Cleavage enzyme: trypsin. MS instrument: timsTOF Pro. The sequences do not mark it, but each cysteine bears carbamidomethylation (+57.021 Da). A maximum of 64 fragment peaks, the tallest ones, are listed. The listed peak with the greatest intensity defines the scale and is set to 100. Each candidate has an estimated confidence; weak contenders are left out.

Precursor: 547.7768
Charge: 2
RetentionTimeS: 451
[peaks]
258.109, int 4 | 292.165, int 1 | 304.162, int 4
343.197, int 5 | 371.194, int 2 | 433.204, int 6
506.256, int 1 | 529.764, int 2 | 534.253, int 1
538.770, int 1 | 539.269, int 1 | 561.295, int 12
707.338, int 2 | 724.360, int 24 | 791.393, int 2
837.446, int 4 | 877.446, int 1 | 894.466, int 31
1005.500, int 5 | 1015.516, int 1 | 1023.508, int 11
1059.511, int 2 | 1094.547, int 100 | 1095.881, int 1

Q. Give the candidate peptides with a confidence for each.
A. AEGLYKEER (99%)

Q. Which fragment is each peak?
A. b3 258.109, int. YK 292.165, y2 304.162, a4 343.197, b4 371.194, y3 433.204, b5 534.253, precursor-18(2+) 538.770, precursor-17(2+) 539.269, y4 561.295, y5-17 707.338, y5 724.360, b7 791.393, y6 837.446, y7-17 877.446, y7 894.466, y8-18 1005.500, y8 1023.508, precursor 1094.547